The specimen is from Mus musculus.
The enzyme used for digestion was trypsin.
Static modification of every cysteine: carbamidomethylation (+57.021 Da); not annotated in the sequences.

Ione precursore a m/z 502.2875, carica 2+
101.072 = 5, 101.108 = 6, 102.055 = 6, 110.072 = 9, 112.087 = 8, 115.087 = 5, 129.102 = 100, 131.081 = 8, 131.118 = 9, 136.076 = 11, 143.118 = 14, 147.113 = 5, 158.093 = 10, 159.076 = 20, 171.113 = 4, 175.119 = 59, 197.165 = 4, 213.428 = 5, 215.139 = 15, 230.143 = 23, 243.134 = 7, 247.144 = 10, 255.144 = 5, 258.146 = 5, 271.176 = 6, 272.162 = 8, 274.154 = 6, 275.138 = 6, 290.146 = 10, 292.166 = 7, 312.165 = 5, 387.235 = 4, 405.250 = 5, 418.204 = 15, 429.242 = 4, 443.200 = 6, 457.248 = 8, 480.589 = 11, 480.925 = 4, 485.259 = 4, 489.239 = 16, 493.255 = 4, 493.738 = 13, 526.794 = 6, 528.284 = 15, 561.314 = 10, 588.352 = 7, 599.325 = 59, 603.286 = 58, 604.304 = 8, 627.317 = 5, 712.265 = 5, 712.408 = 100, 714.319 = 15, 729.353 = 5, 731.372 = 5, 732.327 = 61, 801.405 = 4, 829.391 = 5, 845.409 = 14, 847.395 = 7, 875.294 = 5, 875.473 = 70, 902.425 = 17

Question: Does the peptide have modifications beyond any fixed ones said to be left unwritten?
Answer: No.

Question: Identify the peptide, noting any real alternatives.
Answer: KYIAAQGPR
Confidence in the match: almost certain
Close rivals: none

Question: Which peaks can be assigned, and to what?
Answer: y1 = 175.12 | y4 = 457.25 | y5 = 528.28 | y6 = 599.33 | y7 = 712.41 | y8 = 875.47 | b2 = 292.17 | b3 = 405.25 | y1-NH3 = 158.09 | y2-NH3 = 255.14 | y3-NH3 = 312.17 | b2-H2O = 274.15 | b2-NH3 = 275.14 | b3-H2O = 387.24 | a1 = 101.11 | imm Q = 101.07 | imm R-NH3 = 112.09 | imm Y = 136.08
Further peaks fit a co-eluting peptide: TGLENAQDR (2+, m/z 502.24): b2 = 159.08 | b3 = 272.16 | y2 = 290.15 | y3 = 418.20 | y4 = 489.24 | y5 = 603.29 | y6 = 732.33 | y7 = 845.41 | y8 = 902.43